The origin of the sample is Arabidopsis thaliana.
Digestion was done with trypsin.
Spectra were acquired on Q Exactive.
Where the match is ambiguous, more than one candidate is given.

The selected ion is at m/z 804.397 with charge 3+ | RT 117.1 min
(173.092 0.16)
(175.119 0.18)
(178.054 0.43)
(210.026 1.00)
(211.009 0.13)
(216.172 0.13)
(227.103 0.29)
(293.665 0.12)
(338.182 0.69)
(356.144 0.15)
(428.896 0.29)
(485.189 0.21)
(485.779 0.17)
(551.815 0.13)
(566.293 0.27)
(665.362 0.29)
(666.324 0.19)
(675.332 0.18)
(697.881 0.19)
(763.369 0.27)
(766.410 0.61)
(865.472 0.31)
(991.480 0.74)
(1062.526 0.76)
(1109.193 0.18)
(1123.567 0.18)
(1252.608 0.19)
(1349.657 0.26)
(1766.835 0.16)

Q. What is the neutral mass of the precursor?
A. Evaluating 3 × (m/z − 1.00728) gives 2410.169 Da.

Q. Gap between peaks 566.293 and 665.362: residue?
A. The residue matching the gap of 99.069 is valine (V), residue mass 99.068.

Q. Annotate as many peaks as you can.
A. 175.119 y1, 338.182 y2, 566.293 y4, 665.362 y5, 766.410 y6, 865.472 y7, 1123.567 y9, 1252.608 y10, 1349.657 y11, 675.332 y11++, 763.369 b6, 991.480 b8, 1062.526 b9, 666.324 y11-H2O++, 227.103 int PE, 356.144 int PEE, 485.189 int PEEE

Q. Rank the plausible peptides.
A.
1. LRSYQDLDAPEEEVTVIDYR | confident

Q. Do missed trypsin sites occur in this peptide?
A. missed=1; after R2.